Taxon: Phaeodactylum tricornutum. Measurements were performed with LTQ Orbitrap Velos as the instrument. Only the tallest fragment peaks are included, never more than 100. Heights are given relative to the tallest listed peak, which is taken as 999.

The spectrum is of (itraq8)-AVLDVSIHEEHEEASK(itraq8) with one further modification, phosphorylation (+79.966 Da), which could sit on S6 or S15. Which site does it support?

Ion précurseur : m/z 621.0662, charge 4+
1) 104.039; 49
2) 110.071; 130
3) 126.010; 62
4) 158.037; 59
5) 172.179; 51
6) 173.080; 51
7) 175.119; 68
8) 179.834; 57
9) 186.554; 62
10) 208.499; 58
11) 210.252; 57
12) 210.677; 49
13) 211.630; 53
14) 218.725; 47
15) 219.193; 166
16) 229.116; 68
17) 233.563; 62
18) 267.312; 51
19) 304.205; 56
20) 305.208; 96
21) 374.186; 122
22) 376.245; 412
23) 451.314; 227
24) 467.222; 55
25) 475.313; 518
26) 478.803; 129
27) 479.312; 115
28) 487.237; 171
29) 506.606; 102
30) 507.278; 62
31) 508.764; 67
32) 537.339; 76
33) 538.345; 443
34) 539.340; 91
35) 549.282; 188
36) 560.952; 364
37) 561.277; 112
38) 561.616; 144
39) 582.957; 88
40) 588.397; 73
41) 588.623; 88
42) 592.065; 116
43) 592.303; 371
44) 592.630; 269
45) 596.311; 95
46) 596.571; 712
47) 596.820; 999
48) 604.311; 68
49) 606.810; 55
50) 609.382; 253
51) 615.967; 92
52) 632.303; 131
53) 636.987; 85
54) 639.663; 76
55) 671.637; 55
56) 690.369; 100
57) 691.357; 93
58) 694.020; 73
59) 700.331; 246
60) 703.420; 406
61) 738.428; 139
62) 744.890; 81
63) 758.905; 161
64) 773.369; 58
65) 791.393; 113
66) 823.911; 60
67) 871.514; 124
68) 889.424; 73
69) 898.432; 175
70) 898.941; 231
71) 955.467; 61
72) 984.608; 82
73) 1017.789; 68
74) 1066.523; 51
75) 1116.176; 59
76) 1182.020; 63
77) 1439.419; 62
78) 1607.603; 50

ion(s): y2 at 538.345, y3 at 609.382 and y9^2 at 700.331 | fits: S6 | does not fit: S15. The modification resides on S6; written in full, (itraq8)-AVLDVS(ph)IHEEHEEASK(itraq8).

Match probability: 99%
Ions assigned: parent-H3PO4^4 M+1 596.820, parent-H3PO4^4 596.571, b2 475.313, y2 538.345, b1 376.245, b4 703.420, y3 609.382, y9^2 700.331, y13-H3PO4^2 M+1 898.941, y1 451.314, y13-H3PO4^2 898.432, b11-H3PO4^2 758.905, y4 738.428, imm H 110.071, b6-H3PO4 871.514, y11-H3PO4^2 791.393, b10-H3PO4^2 690.369, intact tag 305.208, y2 M+1 539.340, b3 588.397, internal LD 229.116, y9^3 467.222